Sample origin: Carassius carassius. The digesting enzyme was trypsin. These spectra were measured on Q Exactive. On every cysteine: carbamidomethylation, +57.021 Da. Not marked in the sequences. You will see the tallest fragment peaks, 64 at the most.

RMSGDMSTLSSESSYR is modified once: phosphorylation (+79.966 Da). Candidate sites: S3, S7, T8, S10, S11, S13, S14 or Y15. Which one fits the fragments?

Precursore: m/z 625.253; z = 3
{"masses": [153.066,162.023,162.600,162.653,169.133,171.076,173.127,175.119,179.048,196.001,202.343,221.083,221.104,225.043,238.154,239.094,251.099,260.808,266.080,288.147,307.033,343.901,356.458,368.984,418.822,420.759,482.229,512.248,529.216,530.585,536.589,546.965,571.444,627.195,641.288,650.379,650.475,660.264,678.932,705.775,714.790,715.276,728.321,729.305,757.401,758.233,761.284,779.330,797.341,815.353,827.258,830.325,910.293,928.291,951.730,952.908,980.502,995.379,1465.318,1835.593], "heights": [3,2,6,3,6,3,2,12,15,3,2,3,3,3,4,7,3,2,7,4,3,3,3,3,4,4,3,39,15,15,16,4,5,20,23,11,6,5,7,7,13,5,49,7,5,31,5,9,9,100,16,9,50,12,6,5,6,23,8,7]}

The evidence from b5 at 627.195 and b6 at 758.233 fits S3 and not S7. Modification at S3 explains b5 at 627.195 and b6 at 758.233; modification at T8 does not. A fit to b5 at 627.195, b6 at 758.233 and y7 at 815.353 is obtained with S3 and not with S10. The residue carrying it is S3: RMS(+79.97)GDMSTLSSESSYR.

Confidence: 0.99
Assigned peaks:
815.353,y7
728.321,y6
512.248,y4
758.233,b6
641.288,y5
627.195,b5
827.258,b7-H2O
529.216,b5-H3PO4
175.119,y1
797.341,y7-H2O
660.264,b6-H3PO4
288.147,b2